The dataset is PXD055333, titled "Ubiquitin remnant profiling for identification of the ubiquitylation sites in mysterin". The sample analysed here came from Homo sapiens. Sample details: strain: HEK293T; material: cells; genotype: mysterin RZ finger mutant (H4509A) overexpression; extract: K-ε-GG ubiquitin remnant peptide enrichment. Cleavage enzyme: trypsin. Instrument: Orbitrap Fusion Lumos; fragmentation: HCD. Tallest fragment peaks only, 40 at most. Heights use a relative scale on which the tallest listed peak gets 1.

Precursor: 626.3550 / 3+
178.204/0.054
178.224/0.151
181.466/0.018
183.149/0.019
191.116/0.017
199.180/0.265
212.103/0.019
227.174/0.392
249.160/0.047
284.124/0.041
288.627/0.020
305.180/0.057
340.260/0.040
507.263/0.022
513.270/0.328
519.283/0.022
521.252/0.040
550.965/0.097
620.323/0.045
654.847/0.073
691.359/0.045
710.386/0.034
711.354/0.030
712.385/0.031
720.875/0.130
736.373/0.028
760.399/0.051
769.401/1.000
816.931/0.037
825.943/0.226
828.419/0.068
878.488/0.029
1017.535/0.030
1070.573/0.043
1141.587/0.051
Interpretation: LLLPGELAK[GG]HAVSEGTK
Conf.: 99%
Molecular formula: C83H141N23O26
Monoisotopic mass: 1876.0418 Da
Mass error: +0.7 ppm
Backbone bonds with an ion: 9 of 16
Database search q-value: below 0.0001
Observed mass: 1876.043 Da
Peak labels: 199.180 -> a_2; 227.174 -> b_2; 284.124 -> internal PGE; 305.180 -> y_3; 340.260 -> b_3; 513.270 -> y_14^3; 521.252 -> y_5; 550.965 -> y_15^3; 620.323 -> y_6; 691.359 -> y_7; 710.386 -> internal PGELAK[GG]; 720.875 -> y_13^2; 760.399 -> y_14-H2O^2; 769.401 -> y_14^2; 816.931 -> y_15-H2O^2; 825.943 -> y_15^2; 828.419 -> y_8; 1141.587 -> y_10